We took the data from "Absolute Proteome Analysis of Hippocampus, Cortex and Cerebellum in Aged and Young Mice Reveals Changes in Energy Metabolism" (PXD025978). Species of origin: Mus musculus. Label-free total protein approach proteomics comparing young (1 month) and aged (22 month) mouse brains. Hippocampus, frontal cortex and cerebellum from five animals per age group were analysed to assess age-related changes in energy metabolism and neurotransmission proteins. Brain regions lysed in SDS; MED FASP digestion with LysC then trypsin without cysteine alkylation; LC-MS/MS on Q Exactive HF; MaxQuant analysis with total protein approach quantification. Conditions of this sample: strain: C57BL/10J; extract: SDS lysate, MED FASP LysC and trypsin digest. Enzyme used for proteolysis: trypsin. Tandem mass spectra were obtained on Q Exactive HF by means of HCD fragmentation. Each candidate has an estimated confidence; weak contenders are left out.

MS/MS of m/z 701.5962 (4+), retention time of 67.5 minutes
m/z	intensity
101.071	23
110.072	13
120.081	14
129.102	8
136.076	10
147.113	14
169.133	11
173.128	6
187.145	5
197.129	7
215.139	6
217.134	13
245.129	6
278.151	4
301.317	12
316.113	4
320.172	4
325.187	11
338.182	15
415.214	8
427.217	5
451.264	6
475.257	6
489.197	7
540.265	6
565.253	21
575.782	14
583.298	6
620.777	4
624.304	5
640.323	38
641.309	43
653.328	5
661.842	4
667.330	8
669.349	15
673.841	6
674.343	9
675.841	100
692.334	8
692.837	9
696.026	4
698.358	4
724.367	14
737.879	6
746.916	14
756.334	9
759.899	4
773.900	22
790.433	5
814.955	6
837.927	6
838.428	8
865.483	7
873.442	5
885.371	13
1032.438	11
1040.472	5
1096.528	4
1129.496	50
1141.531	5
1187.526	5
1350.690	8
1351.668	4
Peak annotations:
mz,ion
147.113,y1 +K
278.151,y2 +M
415.214,y3 +H
641.309,y5 +PE
756.334,y6 +D
885.371,y7 +E
1032.438,y8 +F
1129.496,y9 +P
565.253,y9(2+)
338.182,b3 +SIH
451.264,b4 +L
653.328,b6 +SD
583.298,b10(2+)
640.323,b11(2+) +N
427.217,b11(3+)
1350.690,b12 +A
675.841,b12(2+)
724.367,b13(2+) +P
773.900,b14(2+) +V
837.927,b15(2+) +Q
129.102,y1-H2O
620.777,y10-NH3(2+)
320.172,b3-H2O
217.134,b4-H2O(2+)
667.330,b12-NH3(2+)
173.128,a2
169.133,PV-CO internal
197.129,PV internal
245.129,PF internal
325.187,PVQ internal
489.197,PFED internal
101.071,Q immonium
110.072,H immonium
120.081,F immonium
838.428,b15(2+) M+1
Candidates: {"SIHLSDERNLNAPVQPFEDPEHMK": "90%"}
Modifications: none; Share of listed intensity explained: 73%; Backbone bonds with an ion: 16 of 23; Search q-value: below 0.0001; Source protein: Prolow-density lipoprotein receptor-related protein 1 (Lrp1, Q91ZX7); Position in protein: 2212-2235; Order not fixed by the main ion series: S1-H3, S5-D6, E7-L10, P20-E21